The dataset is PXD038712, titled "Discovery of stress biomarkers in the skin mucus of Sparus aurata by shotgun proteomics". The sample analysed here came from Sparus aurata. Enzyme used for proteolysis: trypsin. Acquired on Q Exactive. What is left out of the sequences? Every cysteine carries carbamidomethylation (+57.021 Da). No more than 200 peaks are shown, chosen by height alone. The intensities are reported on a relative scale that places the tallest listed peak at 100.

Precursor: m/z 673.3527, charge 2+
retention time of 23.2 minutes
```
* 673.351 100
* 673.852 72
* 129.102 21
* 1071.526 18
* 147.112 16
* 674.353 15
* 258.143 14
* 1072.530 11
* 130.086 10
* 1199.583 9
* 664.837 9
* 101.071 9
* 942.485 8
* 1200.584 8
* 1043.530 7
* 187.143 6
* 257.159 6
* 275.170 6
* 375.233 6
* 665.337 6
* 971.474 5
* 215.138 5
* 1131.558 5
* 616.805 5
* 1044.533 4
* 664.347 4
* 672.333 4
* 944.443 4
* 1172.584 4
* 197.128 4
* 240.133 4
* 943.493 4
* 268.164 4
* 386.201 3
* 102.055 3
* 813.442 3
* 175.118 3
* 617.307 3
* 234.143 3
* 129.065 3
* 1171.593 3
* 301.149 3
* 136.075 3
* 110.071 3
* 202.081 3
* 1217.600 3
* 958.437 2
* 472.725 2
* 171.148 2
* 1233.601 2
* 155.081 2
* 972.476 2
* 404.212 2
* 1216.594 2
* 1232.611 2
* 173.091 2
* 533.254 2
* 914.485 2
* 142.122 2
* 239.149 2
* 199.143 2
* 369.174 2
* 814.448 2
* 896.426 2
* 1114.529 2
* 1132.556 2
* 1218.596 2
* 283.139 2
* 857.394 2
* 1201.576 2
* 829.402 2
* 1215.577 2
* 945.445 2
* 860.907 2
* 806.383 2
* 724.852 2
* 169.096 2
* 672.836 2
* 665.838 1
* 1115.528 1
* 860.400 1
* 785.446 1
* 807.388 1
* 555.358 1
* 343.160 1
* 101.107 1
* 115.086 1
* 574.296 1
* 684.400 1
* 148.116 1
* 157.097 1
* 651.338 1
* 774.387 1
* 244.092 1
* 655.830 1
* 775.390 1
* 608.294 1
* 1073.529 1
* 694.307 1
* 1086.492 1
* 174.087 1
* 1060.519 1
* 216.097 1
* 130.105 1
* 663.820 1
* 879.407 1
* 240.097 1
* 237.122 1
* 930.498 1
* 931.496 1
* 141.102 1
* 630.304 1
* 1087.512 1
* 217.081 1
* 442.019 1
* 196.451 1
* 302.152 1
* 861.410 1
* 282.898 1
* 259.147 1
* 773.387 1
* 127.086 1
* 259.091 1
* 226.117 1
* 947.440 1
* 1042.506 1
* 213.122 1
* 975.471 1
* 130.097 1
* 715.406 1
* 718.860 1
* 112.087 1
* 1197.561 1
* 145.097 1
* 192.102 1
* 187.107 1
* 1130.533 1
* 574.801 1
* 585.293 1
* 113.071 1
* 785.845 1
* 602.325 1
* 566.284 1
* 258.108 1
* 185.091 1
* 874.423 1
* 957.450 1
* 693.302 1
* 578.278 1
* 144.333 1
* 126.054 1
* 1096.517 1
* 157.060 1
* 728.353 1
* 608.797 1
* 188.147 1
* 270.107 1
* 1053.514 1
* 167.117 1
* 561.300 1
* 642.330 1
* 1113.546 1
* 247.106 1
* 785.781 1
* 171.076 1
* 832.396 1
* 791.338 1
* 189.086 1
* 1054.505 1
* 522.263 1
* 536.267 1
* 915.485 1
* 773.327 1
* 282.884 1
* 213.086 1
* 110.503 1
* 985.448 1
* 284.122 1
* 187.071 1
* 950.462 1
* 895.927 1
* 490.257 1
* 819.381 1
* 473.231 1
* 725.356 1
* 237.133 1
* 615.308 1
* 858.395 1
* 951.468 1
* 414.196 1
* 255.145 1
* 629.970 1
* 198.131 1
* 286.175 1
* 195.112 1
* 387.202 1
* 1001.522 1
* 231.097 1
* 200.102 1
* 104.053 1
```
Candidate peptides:
- ITALREEEEQK, 99%
Modified residues: none | Explained intensity: 72% | Cleavages seen: 10 of 10 | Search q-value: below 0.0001 | Precursor neutral mass: 1344.691 Da | Residues whose order the peaks leave open: none
Peaks accounted for:
m/z 147.11: y1
m/z 275.17: y2
m/z 404.21: y3
m/z 533.25: y4
m/z 791.34: y6
m/z 947.44: y7
m/z 1060.52: y8
m/z 1131.56: y9
m/z 566.28: y9++
m/z 1232.61: y10
m/z 616.81: y10++
m/z 215.14: b2
m/z 286.18: b3
m/z 555.36: b5
m/z 684.40: b6
m/z 813.44: b7
m/z 942.49: b8
m/z 1071.53: b9
m/z 536.27: b9++
m/z 1199.58: b10
m/z 129.10: y1-H2O
m/z 130.09: y1-NH3
m/z 257.16: y2-H2O
m/z 258.14: y2-NH3
m/z 386.20: y3-H2O
m/z 773.33: y6-H2O
m/z 1042.51: y8-H2O
m/z 1113.55: y9-H2O
m/z 1114.53: y9-NH3
m/z 1215.58: y10-NH3
m/z 608.29: y10-NH3++
m/z 197.13: b2-H2O
m/z 268.16: b3-H2O
m/z 1053.51: b9-H2O
m/z 187.14: a2
m/z 785.45: a7
m/z 914.49: a8
m/z 1043.53: a9
m/z 1171.59: a10
m/z 664.35: precursor-H2O++
m/z 664.84: precursor-NH3++
m/z 673.35: precursor++
m/z 145.10: int(TA-CO)
m/z 155.08: int(TA-H2O)
m/z 173.09: int(TA)
m/z 231.10: int(EE-CO)
m/z 240.10: int(EQ-H2O)
m/z 258.11: int(EQ)
m/z 259.09: int(EE)
m/z 101.07: Q immonium
m/z 101.11: K immonium
m/z 102.06: E immonium
m/z 112.09: R-NH3 immonium
m/z 130.11: y1-H2O isotope
m/z 148.12: y1 isotope
m/z 188.15: a2 isotope
m/z 198.13: b2-H2O isotope
m/z 259.15: y2-NH3 isotope
m/z 387.20: y3-H2O isotope
m/z 608.80: y10-NH3++ isotope
m/z 617.31: y10++ isotope
m/z 665.34: precursor-NH3++ isotope
m/z 665.84: precursor-NH3++ 2nd isotope
m/z 673.85: precursor++ isotope
m/z 674.35: precursor++ 2nd isotope
m/z 814.45: b7 isotope
m/z 915.49: a8 isotope
m/z 943.49: b8 isotope
m/z 1044.53: a9 isotope
m/z 1072.53: b9 isotope
m/z 1073.53: b9 2nd isotope
m/z 1115.53: y9-NH3 isotope
m/z 1132.56: y9 isotope
m/z 1200.58: b10 isotope